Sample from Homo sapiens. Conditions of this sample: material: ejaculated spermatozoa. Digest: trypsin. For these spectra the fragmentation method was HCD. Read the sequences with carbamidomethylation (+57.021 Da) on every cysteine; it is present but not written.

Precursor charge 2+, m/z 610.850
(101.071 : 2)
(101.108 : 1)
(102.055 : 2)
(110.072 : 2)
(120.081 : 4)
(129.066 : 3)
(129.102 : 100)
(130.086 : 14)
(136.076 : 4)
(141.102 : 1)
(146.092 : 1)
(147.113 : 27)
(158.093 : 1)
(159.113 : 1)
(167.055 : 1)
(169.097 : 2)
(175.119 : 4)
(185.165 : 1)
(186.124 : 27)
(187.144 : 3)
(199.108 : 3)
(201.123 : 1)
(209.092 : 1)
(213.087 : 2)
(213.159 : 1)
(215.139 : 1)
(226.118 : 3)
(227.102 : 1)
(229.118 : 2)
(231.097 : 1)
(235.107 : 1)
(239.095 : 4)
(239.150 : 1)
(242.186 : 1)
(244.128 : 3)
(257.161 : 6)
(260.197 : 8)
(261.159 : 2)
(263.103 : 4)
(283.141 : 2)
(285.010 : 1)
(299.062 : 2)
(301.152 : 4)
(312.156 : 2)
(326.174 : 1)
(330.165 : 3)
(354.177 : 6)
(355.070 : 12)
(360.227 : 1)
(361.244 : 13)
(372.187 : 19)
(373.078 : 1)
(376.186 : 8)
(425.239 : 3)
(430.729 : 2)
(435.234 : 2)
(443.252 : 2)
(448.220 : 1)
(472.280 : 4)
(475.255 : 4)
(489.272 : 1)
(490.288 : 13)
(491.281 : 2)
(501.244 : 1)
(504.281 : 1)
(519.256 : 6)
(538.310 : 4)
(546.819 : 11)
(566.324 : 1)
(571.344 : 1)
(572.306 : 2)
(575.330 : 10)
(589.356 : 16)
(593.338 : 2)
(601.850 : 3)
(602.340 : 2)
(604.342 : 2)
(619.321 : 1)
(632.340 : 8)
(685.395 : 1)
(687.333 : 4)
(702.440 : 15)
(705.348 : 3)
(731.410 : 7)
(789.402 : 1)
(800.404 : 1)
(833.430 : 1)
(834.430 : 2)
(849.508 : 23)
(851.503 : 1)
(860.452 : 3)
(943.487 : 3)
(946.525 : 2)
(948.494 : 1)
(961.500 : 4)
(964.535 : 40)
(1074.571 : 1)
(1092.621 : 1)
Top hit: AGKDFLVETIK - 99%
Formula: C56H93N13O17
Protein match: Hyaluronidase PH-20 (SPAM1, P38567)
Organism: Homo sapiens
Measured neutral mass: 1219.685 Da
Assignments:
| m/z | ion |
|---|---|
| 101.071 | a2+ |
| 101.108 | imm(K) |
| 102.055 | imm(E) |
| 120.081 | imm(F) |
| 129.066 | b2+ |
| 129.102 | y1-H2O+ |
| 130.086 | y1-NH3+ |
| 147.113 | y1+ |
| 185.165 | int. LV-CO |
| 186.124 | int. GK |
| 187.144 | int. TI-CO |
| 201.123 | int. VE-CO |
| 213.087 | int. ET-H2O |
| 213.159 | int. LV |
| 215.139 | int. TI |
| 229.118 | int. VE |
| 231.097 | int. ET |
| 235.107 | int. DF-CO |
| 239.150 | b3-H2O+ |
| 242.186 | y2-H2O+ |
| 244.128 | int. KD |
| 257.161 | b3+ |
| 260.197 | y2+ |
| 261.159 | int. FL |
| 263.103 | int. DF |
| 301.152 | int. GKD |
| 312.156 | int. VET-H2O |
| 330.165 | int. VET |
| 354.177 | b4-H2O+ |
| 360.227 | int. FLV |
| 361.244 | y3+ |
| 372.187 | b4+ |
| 376.186 | int. DFL |
| 430.729 | b8++ |
| 443.252 | int. LVET |
| 448.220 | int. GKDF |
| 472.280 | y4-H2O+ |
| 475.255 | int. DFLV |
| 489.272 | int. FLVE |
| 490.288 | y4+ |
| 501.244 | b5-H2O+ |
| 504.281 | int. KDFL |
| 519.256 | b5+ |
| 538.310 | y9-NH3++ |
| 546.819 | y9++ |
| 566.324 | y10-H2O++ |
| 571.344 | y5-H2O+ |
| 575.330 | y10++ |
| 589.356 | y5+ |
| 602.340 | precursor-NH3++ |
| 604.342 | a6+ |
| 632.340 | b6+ |
| 702.440 | y6+ |
| 731.410 | b7+ |
| 849.508 | y7+ |
| 860.452 | b8+ |
| 943.487 | b9-H2O+ |
| 946.525 | y8-H2O+ |
| 961.500 | b9+ |
| 964.535 | y8+ |
| 1092.621 | y9+ |